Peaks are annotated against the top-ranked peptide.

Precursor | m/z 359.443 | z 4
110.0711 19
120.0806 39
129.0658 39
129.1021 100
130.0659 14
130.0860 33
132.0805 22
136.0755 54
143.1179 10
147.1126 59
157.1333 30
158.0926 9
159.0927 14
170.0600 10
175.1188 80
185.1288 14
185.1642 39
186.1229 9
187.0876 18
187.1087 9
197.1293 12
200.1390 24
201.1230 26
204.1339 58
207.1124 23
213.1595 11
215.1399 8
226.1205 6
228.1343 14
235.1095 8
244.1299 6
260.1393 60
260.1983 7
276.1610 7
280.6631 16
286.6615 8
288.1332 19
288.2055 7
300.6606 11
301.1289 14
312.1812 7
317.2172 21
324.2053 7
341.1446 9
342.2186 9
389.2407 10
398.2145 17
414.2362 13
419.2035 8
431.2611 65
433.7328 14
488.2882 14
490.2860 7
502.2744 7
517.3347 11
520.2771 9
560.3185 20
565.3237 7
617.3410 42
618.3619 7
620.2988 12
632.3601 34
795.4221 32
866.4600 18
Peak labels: 129.1021 -> y1-H2O | 147.1126 -> y1 | 130.0860 -> y1-NH3 | 110.0711 -> H immonium | 341.1446 -> b3-NH3 | 324.2053 -> y5^2 | 260.1983 -> y2
Proposed peptide: QQTMELGHHILK (confidence 0.75); alternatively DVKPDNFLMGLGK selected as M+1 (confidence 0.10); alternatively something else (confidence 0.15)
Further peaks fit a co-eluting peptide: VLAYDKLEK/3 at m/z 360.21, with 213.1595 -> b2 | 389.2407 -> y3 | 517.3347 -> y4 | 632.3601 -> y5 | 795.4221 -> y6 | 866.4600 -> y7

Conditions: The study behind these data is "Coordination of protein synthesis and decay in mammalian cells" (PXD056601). In terms of species, the sample is from Mus musculus. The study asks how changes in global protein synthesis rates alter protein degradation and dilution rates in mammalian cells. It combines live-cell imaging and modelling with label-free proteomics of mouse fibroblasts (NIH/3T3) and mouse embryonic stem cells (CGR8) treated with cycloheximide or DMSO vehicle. Proteolysis was carried out with trypsin. Acquired on Orbitrap Exploris 480 with HCD.